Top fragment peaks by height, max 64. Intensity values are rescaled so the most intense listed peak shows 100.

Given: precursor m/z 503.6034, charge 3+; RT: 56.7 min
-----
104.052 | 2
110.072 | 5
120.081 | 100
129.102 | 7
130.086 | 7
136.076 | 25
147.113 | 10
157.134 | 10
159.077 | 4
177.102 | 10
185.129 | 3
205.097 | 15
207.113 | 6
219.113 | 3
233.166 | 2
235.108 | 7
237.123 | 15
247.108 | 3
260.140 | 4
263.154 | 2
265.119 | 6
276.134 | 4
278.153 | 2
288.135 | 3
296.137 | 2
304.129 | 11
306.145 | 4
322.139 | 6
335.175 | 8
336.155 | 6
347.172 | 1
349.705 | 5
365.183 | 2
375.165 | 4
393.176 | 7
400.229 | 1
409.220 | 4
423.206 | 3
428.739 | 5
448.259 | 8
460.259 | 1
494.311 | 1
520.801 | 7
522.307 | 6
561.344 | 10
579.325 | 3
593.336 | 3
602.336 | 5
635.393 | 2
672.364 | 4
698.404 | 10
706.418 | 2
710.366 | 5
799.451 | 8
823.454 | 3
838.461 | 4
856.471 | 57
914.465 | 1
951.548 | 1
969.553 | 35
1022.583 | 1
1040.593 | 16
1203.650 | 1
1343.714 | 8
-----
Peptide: FGTYAIGTHLLGMK
How sure: 99%
Molecular formula: C70H109N17O18S | Mass error: +1.8 ppm | Intensity explained: 90% | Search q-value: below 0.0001 | From protein: TRUD domain-containing protein (SMACR_02190, A0A8S8ZRL7) | Residues the ladder does not order: F1-G2
Ion assignments: 147.113: y1; 278.153: y2; 335.175: y3; 448.259: y4; 561.344: y5; 698.404: y6; 349.705: y6^2+; 799.451: y7; 400.229: y7^2+; 856.471: y8; 428.739: y8^2+; 969.553: y9; 1040.593: y10; 520.801: y10^2+; 1203.650: y11; 602.336: y11^2+; 205.097: b2; 306.145: b3; 129.102: y1-18; 130.086: y1-17; 838.461: y8-18; 951.548: y9-18; 1022.583: y10-18; 1343.714: y13-18; 672.364: y13-18^2+; 288.135: b3-18; 177.102: a2; 157.134: int. AI-28; 159.077: int. GT; 185.129: int. AI; 207.113: int. YA-28; 235.108: int. YA; 237.123: int. TY-28; 247.108: int. TY-18; 265.119: int. TY; 296.137: int. GTH; 304.129: int. GTY-18; 322.139: int. GTY; 336.155: int. TYA; 393.176: int. GTYA; 409.220: int. IGTH; 104.052: Imm-M; 110.072: Imm-H; 120.081: Imm-F; 136.076: Imm-Y

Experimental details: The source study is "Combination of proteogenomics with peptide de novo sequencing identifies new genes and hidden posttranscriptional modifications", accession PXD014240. Sample: Sordaria macrospora. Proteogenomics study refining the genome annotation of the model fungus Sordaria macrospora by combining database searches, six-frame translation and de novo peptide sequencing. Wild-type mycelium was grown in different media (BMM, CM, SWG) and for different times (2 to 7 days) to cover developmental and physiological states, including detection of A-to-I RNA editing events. Recorded for this sample: strain: R19027 (wild type); genotype: wild type; genome: PRJNA391581; material: mycelium; time: 7 days; medium: BMM liquid medium; method: trypsin digestion, pH 8. The protein sample was treated with trypsin for digestion.